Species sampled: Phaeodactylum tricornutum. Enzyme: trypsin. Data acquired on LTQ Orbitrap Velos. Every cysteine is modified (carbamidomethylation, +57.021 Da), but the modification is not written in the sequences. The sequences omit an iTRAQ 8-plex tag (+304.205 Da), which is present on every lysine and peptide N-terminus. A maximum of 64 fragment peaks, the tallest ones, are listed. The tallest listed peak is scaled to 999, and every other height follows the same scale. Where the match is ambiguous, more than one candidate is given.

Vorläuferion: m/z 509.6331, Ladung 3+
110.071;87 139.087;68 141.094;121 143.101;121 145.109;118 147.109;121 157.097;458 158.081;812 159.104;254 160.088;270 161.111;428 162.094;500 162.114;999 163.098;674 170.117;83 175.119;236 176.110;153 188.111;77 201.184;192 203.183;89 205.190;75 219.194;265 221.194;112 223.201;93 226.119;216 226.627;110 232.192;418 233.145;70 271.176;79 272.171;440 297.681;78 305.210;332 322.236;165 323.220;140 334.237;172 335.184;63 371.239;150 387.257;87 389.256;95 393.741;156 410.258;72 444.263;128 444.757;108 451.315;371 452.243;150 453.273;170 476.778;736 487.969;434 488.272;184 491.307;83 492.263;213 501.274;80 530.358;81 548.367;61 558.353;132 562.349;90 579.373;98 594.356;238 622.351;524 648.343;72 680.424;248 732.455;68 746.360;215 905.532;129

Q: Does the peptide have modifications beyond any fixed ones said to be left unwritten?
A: Yes. Mods: oxidation on M1.

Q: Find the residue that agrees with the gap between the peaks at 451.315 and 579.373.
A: The gap comes to 128.058. The residue that fits is glutamine (Q), residue mass 128.059.

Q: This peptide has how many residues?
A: 8 residues in total.

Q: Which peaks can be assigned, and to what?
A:
mz,ion
451.315,y1 +K
579.373,y2 +Q
680.424,y3 +T
905.532,y5 +PQ
453.273,y5++
452.243,b1 +M(ox)
622.351,b3 +GL
562.349,y2-NH3
444.263,y5-H2O++
444.757,y5-NH3++
558.353,b3-CH4SO
594.356,a3
305.210,intact tag

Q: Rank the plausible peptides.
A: M(ox)GLPQTQK, probability 99%

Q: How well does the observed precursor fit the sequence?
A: Theory gives m/z 509.6322; the error is then +1.8 ppm.

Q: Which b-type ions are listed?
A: b1 and b3.

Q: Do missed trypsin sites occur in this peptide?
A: No site was missed.

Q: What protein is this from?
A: Uncharacterized protein (PHATRDRAFT_42663, B7FP39), residues 510 to 517.